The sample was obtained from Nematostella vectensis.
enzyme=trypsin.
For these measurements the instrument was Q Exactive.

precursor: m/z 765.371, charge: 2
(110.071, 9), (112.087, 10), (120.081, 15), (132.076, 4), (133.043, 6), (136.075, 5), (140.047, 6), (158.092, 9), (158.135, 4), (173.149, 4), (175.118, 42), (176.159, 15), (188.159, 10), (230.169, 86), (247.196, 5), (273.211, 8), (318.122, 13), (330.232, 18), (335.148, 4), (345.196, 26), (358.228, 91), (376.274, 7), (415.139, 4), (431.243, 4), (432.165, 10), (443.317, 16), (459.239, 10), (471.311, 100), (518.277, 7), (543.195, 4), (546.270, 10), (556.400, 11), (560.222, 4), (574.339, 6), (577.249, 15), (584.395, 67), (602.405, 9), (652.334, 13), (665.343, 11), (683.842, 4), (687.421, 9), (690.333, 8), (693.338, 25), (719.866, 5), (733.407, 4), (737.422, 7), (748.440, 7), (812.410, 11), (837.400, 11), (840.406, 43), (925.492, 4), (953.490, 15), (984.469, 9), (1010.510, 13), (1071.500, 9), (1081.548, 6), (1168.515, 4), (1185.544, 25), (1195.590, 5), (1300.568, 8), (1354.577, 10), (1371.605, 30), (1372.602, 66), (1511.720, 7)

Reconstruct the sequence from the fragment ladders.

The precursor ion (m/z 765.371, charge 2+) has a neutral mass of 1528.727 Da.

y ions read from the C-terminal end; the starting point is water plus a proton (19.018):
y1 175.118: +156.100 = R
y2 335.148: +160.030 = C(+57.02)
y(n) 577.249: +242.101 = tentatively N + Q, order unknown
y(n) 690.333: +113.084 = L/I
y(n) 837.400: +147.067 = F
y(n) 984.469: +147.069 = F
y(n) 1071.500: +87.031 = S
y(n) 1185.544: +114.044 = N
Intact peptide (MH+) less the final y ion: 344.19 = D with the terminal +229.16

The b-ion series, read from the N-terminus, with a start of 1.007 (one proton):
b1 345.196: +344.189 = D with the terminal +229.16
b2 459.239: +114.043 = N
b3 546.270: +87.031 = S
b4 693.338: +147.068 = F
b5 840.406: +147.068 = F
b6 953.490: +113.084 = L/I
b7 1010.510: +57.020 = G
b8 1081.548: +71.038 = A
b9 1195.590: +114.042 = N
Delta (MH+ - H2O - last b): 316.13 = tentatively C(+57.02) + R, order unknown

Sequence matched: (tmt)-DNSFFIGANC(cam)R (theoretical mass 1528.730 Da). Caveat: nothing in these steps tells L from I.

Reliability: very strong, 99%
Assigned peaks: 230.17 [tag ion], 840.41 [b5], 175.12 [y1], 345.20 [b1], 1185.54 [y10], 693.34 [b4], 120.08 [immonium F], 577.25 [y5], 953.49 [b6], 1010.51 [b7], 318.12 [y2-NH3], 812.41 [a5], 665.34 [a4], 837.40 [y7], 459.24 [b2], 112.09 [immonium R-NH3], 432.17 [y3-NH3], 546.27 [b3], 158.09 [y1-NH3], 1071.50 [y9], 984.47 [y8], 690.33 [y6], 518.28 [a3], 1081.55 [b8], 133.04 [immonium C(cam)], 1195.59 [b9], 335.15 [y2], 925.49 [a6], 560.22 [y5-NH3], 431.24 [a2], 1168.52 [y10-NH3]